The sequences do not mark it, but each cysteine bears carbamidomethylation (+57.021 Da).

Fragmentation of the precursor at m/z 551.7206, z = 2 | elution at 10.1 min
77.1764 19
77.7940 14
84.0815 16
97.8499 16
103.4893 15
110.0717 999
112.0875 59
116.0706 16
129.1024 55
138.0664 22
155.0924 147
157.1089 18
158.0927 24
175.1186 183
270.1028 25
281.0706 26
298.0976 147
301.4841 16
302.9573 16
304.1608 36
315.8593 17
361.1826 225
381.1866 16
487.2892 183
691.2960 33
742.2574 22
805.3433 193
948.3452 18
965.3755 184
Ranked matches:
* HCNSQN[Deamidated]GER (prob. 95%)
Elemental formula: C40H63N17O18S
Calculated mass: 1101.4258 Da
Cleavages seen: 6 of 8
Protein match: Cytosolic acyl coenzyme A thioester hydrolase (ACOT7, O00154)
Location: 91-99
Stretches of unproven order: S4-N6
Fragment ions:
Imm-H: 110.0717
Imm-R-NH3: 112.0875
y1-H2O: 157.1089
y1-NH3: 158.0927
y1: 175.1186
a2: 270.1028
b2: 298.0976
y2: 304.1608
y3: 361.1826
y6: 691.2960
b6: 742.2574
y7: 805.3433
y8-NH3: 948.3452
y8: 965.3755

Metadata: The analysed material came from Homo sapiens. Sample conditions: material: cell line; strain: OVCAR3. Protein cleavage by trypsin. Fragmentation technique: HCD.